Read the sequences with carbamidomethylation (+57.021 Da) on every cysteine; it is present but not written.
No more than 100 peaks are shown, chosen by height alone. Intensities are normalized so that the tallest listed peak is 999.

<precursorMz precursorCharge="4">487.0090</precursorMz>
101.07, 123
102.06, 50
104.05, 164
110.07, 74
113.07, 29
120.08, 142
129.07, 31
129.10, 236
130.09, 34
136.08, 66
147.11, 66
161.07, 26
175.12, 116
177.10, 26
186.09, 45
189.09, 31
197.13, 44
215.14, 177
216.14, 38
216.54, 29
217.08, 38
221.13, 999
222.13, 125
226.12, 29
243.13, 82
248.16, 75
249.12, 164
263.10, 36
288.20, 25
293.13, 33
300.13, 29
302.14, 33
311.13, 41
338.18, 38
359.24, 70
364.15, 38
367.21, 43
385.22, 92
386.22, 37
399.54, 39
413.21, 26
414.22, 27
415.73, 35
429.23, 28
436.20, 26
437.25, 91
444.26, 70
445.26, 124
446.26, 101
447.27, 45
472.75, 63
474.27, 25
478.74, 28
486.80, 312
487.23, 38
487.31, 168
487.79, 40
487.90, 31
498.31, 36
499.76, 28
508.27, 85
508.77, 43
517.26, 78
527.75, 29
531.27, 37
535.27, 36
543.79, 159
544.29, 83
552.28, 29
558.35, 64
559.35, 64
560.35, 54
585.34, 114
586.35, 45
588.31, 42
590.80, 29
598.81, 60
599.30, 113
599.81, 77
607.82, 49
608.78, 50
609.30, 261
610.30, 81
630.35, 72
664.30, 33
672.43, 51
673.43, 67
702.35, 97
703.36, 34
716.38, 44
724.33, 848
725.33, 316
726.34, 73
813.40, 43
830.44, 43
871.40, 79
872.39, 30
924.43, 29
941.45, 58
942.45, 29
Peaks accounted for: immonium Q (101.07), y1 (175.12), b2 (216.14), y2 (288.20), y3 (359.24), y7^2 (415.73), y8^2 (472.75), y4 (474.27), y9-NH3^2 (499.76), y9^2 (508.27), y9^2 M+1 (508.77), b5 (517.26), y10-NH3^2 (535.27), y10^2 (543.79), y10^2 M+1 (544.29), y5 (588.31), y11-H2O^2 (598.81), y11-NH3^2 (599.30), y11-NH3^2 M+1 (599.81), y11^2 (607.82), b6 (630.35), y6 (702.35), y6 M+1 (703.36), y7 (830.44)
Plausible peptides: {"SKVSDLTQAANKNNDALR": "very high, 99%"}
Mods: none
Formula: C79H137N27O30
Calculated mass: 1944.0025 Da
Precursor mass error: +2.3 ppm
Bond coverage: 14 of 17
Apparently also in the isolation window: TFDGDVYR [z=2] - b2 (249.12), y2 (338.18), b3 (364.15), y3 (437.25), y4 (552.28), y5 (609.30), y6 (724.33), y7 (871.40)

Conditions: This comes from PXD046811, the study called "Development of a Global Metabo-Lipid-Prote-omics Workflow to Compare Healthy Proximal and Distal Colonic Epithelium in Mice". The sample under study is from Mus musculus. Sample conditions: genotype: wild type; health: healthy. Proteins were cut into peptides with trypsin. The peptide ions were fragmented by HCD; the mass spectrometer was Q Exactive HF-X.